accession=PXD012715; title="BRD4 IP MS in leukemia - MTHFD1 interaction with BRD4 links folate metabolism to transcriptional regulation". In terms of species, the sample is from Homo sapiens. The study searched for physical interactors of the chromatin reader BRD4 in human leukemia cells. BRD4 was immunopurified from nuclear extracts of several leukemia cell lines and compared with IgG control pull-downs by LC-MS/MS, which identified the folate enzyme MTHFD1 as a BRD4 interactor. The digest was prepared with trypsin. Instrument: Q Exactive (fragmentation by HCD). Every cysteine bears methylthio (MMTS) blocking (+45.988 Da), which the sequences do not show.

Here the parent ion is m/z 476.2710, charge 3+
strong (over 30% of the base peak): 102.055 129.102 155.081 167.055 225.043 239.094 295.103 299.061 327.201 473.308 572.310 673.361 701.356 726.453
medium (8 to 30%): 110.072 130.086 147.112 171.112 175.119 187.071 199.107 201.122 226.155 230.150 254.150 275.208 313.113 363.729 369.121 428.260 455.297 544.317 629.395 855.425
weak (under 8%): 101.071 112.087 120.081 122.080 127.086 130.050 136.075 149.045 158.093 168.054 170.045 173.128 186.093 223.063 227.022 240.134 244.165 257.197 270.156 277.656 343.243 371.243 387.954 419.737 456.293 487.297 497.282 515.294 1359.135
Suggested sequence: RTIGSGEPGVPTKK
Confidence: confident, 99%
Mods: none | Chemical formula: C61H107N19O20 | Precursor mass error: -2.0 ppm | Explained intensity: 52% | Cleavages seen: 10 of 13 | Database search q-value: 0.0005 | From protein: RNA-binding protein 26 (RBM26, Q5T8P6) | Position in protein: 492-505 | Measured neutral mass: 1425.791 Da | Residues whose order the peaks leave open: R1-I3, P11-T12
Identified fragments:
- 102.055: immonium E
- 112.087: immonium R-NH3
- 129.102: y1-H2O
- 130.086: y1-NH3
- 147.112: y1
- 254.150: internal-PGV
- 257.197: y2-H2O
- 275.208: y2
- 277.656: b6-H2O 2+
- 327.201: internal-PTK
- 343.243: a3
- 363.729: y7 2+
- 371.243: b3
- 419.737: y8-NH3 2+
- 428.260: b4
- 455.297: y4-H2O
- 473.308: y4
- 487.297: a5
- 497.282: b5-H2O
- 515.294: b5
- 544.317: a6
- 572.310: b6
- 629.395: y6
- 673.361: a7
- 701.356: b7
- 726.453: y7
- 855.425: b9